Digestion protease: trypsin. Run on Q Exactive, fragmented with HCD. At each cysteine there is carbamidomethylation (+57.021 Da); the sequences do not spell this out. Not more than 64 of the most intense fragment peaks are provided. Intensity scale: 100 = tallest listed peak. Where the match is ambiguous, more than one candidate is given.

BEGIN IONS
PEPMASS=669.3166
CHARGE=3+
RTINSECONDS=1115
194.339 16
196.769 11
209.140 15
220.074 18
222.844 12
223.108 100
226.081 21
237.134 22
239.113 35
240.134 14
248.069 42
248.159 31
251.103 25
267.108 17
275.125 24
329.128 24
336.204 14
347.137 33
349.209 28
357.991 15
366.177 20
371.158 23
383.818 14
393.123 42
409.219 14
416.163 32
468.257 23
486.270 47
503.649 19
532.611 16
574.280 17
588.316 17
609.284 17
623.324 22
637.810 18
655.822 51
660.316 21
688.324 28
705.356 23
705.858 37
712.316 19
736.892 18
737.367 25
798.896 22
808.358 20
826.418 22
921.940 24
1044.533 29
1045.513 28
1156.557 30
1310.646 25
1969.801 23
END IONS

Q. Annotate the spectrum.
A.
- 248.16: y2+
- 349.21: y3+
- 486.27: y4+
- 623.32: y5+
- 737.37: y6+
- 1044.53: y9+
- 1310.65: y11+
- 655.82: y11++
- 705.36: y12++
- 921.94: y16++
- 251.10: b2+
- 468.26: y4-H2O+
- 1156.56: y10-NH3+
- 393.12: b3-H2O+
- 223.11: a2+
- 209.14: internal-VH-CO
- 220.07: internal-SC-CO
- 237.13: internal-VH
- 239.11: internal-HT
- 248.07: internal-SC
- 267.11: internal-HE
- 275.13: internal-HH
- 329.13: internal-CSV-H2O
- 336.20: internal-VVH
- 347.14: internal-CSV
- 366.18: internal-VHE
- 705.86: y12++ iso1

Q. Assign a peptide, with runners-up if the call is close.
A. YSCSVVHEGLHNHHTTK, secure, 99%

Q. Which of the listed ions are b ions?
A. b2.

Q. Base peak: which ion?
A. That peak, m/z 223.108, is a2+: the first 2 residues (YS), charge 1+, minus CO.

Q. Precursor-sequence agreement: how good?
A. The theoretical m/z is 669.3148, which gives an error of +2.8 ppm.

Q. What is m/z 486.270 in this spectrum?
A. You are looking at y4+ at m/z 486.270, which corresponds to the last 4 residues (HTTK), charge 1+.